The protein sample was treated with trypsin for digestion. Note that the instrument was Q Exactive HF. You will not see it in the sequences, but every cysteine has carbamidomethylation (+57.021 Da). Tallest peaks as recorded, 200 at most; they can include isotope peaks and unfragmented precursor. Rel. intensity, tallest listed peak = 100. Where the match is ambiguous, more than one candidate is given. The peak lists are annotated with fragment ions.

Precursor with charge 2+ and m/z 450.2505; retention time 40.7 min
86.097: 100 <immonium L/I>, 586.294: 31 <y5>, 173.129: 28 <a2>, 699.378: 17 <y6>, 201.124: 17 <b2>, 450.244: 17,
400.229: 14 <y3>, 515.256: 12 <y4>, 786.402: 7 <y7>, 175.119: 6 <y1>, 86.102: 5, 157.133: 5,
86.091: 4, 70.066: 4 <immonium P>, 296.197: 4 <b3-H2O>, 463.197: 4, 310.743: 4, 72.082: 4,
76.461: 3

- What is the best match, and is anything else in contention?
  LSLADQPR
Confidence in the match: 99%

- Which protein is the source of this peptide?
  SDR family oxidoreductase (F6W70_16630, A0AAD3ZXS6, Microbacterium maritypicum), residues 99 to 106; the same sequence is also encoded elsewhere (other genes: 3).

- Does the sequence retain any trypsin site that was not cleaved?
  None.